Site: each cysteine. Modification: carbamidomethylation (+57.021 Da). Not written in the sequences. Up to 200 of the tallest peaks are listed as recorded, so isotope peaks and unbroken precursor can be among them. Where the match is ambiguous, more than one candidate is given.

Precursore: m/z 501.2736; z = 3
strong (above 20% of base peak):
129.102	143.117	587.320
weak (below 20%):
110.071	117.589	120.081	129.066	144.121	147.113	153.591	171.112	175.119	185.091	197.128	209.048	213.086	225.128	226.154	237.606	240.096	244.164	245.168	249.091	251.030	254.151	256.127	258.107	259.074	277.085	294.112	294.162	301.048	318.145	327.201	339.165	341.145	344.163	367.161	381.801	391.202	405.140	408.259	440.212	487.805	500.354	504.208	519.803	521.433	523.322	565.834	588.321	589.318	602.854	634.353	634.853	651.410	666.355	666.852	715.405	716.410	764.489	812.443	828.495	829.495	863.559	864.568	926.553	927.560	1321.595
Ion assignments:
  147.113 y1
  244.164 y2
  391.202 y3
  587.320 y5
  294.162 y5^2+
  715.405 y6
  828.495 y7
  927.560 y8
  666.355 y11^2+
  171.112 b2
  318.145 b3
  129.102 y1-18
  226.154 y2-18
  327.201 y3-64
  523.322 y5-64
  651.410 y6-64
  519.803 y9-17^2+
  634.353 y11-64^2+
  254.151 b3-64
  143.117 a2
  197.128 internal-PV
  240.096 internal-EQ-18
  249.091 internal-M(+15.99)E-28
  258.107 internal-EQ
  259.074 internal-M(+15.99)E-18
  277.085 internal-M(+15.99)E
  344.163 internal-PVM(+15.99)
  405.140 internal-M(+15.99)EQ
  504.208 internal-M(+15.99)EQV
  144.121 a2 13C
  245.168 y2 13C
  588.321 y5 13C
  634.853 y11-64^2+ 13C
  666.852 y11^2+ 13C
  716.410 y6 13C
  829.495 y7 13C
Ranking:
- GIM(+15.99)EQVIKPVM(+15.99)PK (0.99)
Molecular formula: C66H116N16O19S2; Calculated monoisotopic mass: 1500.8044 Da; Precursor error: -3.6 ppm; Intensity explained: 78%; Backbone bonds with an ion: 9 of 12; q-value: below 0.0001; Neutral mass: 1500.799 Da

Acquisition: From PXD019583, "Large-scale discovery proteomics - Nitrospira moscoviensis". Material from Nitrospira moscoviensis was analysed. Sample details: run type: fraction series; strain: M-1; genome: NZ_CP011801.1; material: cells; medium: NOB mineral salts medium with nitrite; setting: membrane bioreactor, steady state; extract: soluble protein fraction, high pH reversed-phase fractionated; fraction: high pH fraction 6. For digestion, trypsin was used. Run on Q Exactive.